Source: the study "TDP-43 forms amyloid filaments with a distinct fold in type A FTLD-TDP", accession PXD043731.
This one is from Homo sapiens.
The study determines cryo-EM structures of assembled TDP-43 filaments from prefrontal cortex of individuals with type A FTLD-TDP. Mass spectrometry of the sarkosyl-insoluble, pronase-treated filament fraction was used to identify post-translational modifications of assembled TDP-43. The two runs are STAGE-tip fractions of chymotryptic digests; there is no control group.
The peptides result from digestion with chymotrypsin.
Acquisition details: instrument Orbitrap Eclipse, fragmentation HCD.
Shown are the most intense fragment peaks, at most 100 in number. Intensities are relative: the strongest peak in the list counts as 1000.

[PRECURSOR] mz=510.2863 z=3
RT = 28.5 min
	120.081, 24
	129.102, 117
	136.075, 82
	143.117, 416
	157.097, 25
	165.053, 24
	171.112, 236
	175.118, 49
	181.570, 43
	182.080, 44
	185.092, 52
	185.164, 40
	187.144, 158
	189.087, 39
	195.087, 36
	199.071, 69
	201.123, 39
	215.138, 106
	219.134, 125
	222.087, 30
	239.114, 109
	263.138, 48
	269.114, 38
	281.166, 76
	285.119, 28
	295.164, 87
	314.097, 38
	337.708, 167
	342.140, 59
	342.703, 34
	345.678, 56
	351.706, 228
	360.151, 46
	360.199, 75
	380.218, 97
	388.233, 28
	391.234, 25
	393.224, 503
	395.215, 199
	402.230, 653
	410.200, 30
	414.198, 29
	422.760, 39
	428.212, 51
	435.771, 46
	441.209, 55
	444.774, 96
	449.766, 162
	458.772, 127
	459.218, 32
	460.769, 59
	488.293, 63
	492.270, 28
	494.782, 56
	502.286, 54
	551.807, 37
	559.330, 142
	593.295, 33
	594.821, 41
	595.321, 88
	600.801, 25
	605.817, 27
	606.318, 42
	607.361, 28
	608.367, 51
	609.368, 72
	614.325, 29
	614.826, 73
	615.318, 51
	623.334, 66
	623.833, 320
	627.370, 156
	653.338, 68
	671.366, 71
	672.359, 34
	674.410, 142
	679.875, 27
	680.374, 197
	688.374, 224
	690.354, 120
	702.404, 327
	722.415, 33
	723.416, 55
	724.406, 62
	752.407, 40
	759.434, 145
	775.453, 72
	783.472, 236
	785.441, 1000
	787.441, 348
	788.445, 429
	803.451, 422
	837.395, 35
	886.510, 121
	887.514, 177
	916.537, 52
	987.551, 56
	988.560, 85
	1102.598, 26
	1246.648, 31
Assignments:
- 143.117: a2
- 787.441: y7
- 171.112: b2
- 688.374: y6
- 559.330: y5
- 886.510: y8
- 360.199: y3
- 671.366: y13-NH3^2
- 623.334: y12^2
- 488.293: y4
- 724.406: b8-H2O
- 987.551: y9
- 175.118: y1
- 594.821: y11^2
- 614.325: y12-H2O^2
- 679.875: y13^2
Best candidate: AVIGSNTVVEAKGQR
P(correct): 0.99
PTMs: none; Precursor mass error: +0.1 ppm; Cleavages seen: 11 of 14; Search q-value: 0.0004; From protein: Septin-5 (SEPTIN5, Q99719); Position in protein: 245-259; Peptide ends: one end was not made by the enzyme; Order not shown by the fragments: A1-V2, S5-N6, G13-Q14